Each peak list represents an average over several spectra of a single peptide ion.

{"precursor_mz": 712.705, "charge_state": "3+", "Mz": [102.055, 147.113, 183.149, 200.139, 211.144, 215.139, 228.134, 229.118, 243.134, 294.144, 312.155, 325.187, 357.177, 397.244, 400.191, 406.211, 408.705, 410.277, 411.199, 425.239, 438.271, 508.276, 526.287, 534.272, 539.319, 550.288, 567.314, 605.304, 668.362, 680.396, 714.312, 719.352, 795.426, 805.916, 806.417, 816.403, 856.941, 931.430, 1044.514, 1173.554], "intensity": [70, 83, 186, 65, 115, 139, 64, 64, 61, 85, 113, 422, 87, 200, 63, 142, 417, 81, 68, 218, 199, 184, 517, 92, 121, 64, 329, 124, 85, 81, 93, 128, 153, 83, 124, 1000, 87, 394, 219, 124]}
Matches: {"E[Glu->pyro-Glu]SLLTPLNLEIDPNAQC[Carbamidomethyl]VK": 0.99}
Mods: cyclisation to pyroglutamate on E1 and carbamidomethylation on C17
Chemical formula: C93H154N24O31S
Backbone bonds with an ion: 12 of 18
Order taken from the database: E1-L3, P6-L9, C17-V18
Interpreted peaks: imm E (102.055), y1 (147.113), int PL-CO (183.149), int LN-CO (200.139), int PL (211.144), int LT (215.139), int LN (228.134), int ID (229.118), int LE (243.134), b3-H2O (294.144), b3 (312.155), int PLN (325.187), int NLE (357.177), a4 (397.244), y7-NH3++ (400.191), y3 (406.211), y7++ (408.705), int PNAQ (411.199), b4 (425.239), int PLNL (438.271), b5-H2O (508.276), b5 (526.287), y4 (534.272), int PLNLE (567.314), y5 (605.304), int PLNLEI (680.396), y6 (719.352), y14++ (805.916), y14++ 13C (806.417), y7 (816.403), y8 (931.430), y9 (1044.514), y10 (1173.554)

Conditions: The sample under study is from Homo sapiens. The spectra were recorded with HCD fragmentation.